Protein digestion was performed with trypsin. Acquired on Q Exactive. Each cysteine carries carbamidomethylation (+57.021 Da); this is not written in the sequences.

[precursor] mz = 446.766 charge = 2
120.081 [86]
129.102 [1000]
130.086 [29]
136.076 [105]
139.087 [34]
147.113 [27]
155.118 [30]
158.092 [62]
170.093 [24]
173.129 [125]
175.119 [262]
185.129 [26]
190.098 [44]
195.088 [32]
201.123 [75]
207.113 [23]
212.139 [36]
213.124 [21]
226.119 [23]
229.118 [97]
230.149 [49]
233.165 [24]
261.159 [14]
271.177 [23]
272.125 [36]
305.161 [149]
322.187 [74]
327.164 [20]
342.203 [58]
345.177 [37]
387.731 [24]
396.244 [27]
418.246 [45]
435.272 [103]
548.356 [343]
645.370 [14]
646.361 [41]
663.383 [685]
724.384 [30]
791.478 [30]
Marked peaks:
| m/z | ion |
|---|---|
| 175.119 | y1 +R |
| 322.187 | y2 +F |
| 435.272 | y3 +L |
| 548.356 | y4 +L |
| 663.383 | y5 +D |
| 791.478 | y6 +K |
| 396.244 | y6++ |
| 230.149 | b2 +TK |
| 345.177 | b3 +D |
| 158.092 | y1-NH3 |
| 305.161 | y2-NH3 |
| 418.246 | y3-NH3 |
| 645.370 | y5-H2O |
| 646.361 | y5-NH3 |
| 387.731 | y6-NH3++ |
| 212.139 | b2-H2O |
| 213.124 | b2-NH3 |
| 327.164 | b3-H2O |
| 201.123 | internal DL-CO |
| 229.118 | internal DL |
| 233.165 | internal LF-CO |
| 261.159 | internal LF |
| 342.203 | internal DLL |
| 120.081 | immonium F |
Leading candidate: TKDLLFR (99%)
Chemical formula: C41H69N11O11; Cleavages seen: 6 of 6; Observed mass: 891.517 Da